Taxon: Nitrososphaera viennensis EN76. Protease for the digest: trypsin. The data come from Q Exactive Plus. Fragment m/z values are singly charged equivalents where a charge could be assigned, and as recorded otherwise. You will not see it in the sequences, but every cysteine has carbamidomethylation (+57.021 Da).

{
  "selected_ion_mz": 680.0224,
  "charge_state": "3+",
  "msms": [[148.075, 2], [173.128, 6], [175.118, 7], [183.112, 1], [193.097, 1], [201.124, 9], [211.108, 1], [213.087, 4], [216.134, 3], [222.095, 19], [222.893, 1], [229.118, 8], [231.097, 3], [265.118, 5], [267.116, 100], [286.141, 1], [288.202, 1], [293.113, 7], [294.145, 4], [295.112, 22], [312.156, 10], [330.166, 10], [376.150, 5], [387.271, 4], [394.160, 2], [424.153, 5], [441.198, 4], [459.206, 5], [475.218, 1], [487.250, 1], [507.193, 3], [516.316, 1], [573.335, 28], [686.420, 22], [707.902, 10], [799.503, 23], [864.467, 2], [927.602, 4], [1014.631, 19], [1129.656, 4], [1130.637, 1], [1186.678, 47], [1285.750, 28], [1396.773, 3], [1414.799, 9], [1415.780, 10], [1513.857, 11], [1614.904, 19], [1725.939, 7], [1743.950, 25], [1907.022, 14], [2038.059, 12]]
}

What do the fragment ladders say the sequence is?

The neutral mass is 2037.045 Da for the 3+ precursor at m/z 680.0224.

The y ions, taken from the C-terminus, build up from water plus a proton (19.018):
y1 175.118: +156.100 = R
y2 288.202: +113.084 = L/I
y3 387.271: +99.069 = V
y4 516.316: +129.045 = E
y5 573.335: +57.019 = G
y6 686.420: +113.085 = L/I
y7 799.503: +113.083 = L/I
y8 927.602: +128.099 = K
y9 1014.631: +87.029 = S
y10 1129.656: +115.025 = D
y11 1186.678: +57.022 = G
y12 1285.750: +99.072 = V
y13 1414.799: +129.049 = E
y14 1513.857: +99.058 = V
y15 1614.904: +101.047 = T
y16 1743.950: +129.046 = E
y17 1907.022: +163.072 = Y
Beyond the last y ion, up to the whole peptide (MH+): 131.03 = M

For the b series, read from the N-terminus and start from a proton (1.007):
b2 295.112: +294.105 = tentatively F + M(+15.99), or M + Y, order unknown
b3 424.153: +129.041 = E

This spectrum was matched to MYETVEVGDSKLIGEVIR, which has a computed mass of 2037.045 Da. The steps do not tell L from I, so the letters chosen there are not shown by the ladders.

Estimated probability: 99%
Peak identities: TV-CO internal at 173.128; y1 at 175.118; TV-H2O internal at 183.112; TV internal at 201.124; VE-H2O internal at 211.108; ET-H2O internal at 213.087; SK internal at 216.134; VE internal at 229.118; ET internal at 231.097; YE-CO internal at 265.118; a2 at 267.116; EVG internal at 286.141; y2 at 288.202; YE internal at 293.113; b2 at 295.112; ETV-H2O internal at 312.156; ETV internal at 330.166; YET-H2O internal at 376.150; y3 at 387.271; YET internal at 394.160; b3 at 424.153; ETVE internal at 459.206; b4-H2O at 507.193; y4 at 516.316; y5 at 573.335; y6 at 686.420; y13^2+ at 707.902; y7 at 799.503; y8 at 927.602; y9 at 1014.631; y10 at 1129.656; y11 at 1186.678; y12 at 1285.750; y13-H2O at 1396.773; y13 at 1414.799; y14 at 1513.857; y15 at 1614.904; y16-H2O at 1725.939; y16 at 1743.950; y17 at 1907.022; precursor at 2038.059